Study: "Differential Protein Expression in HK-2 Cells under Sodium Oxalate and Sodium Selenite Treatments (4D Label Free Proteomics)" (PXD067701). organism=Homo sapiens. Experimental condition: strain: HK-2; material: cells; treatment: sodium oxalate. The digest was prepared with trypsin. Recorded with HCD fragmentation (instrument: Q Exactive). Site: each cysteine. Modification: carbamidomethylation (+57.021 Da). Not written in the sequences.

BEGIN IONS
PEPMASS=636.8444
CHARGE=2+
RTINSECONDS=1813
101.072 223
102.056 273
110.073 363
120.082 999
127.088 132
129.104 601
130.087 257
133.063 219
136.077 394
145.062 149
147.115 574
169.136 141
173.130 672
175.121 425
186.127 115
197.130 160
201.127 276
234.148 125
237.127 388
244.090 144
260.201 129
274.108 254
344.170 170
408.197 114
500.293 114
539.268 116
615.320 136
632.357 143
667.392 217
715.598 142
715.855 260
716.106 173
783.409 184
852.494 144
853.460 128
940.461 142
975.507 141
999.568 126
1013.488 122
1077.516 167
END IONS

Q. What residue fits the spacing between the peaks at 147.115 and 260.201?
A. Observed 113.086, residue mass 113.084, matched to leucine or isoleucine (L/I).

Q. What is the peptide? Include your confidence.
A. SGEFGKPYFIK [near certain, 99%]

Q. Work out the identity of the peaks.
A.
imm E 102.056
imm F 120.082
y1-H2O+ 129.104
y1-NH3+ 130.087
imm Y 136.077
b2+ 145.062
y1+ 147.115
y2+ 260.201
b3+ 274.108
int PYF 408.197
y8++ 500.293
y5+ 667.392
y8+ 999.568
b9+ 1013.488

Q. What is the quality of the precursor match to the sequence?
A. Theoretical m/z = 636.8348, thus error = +15.1 ppm.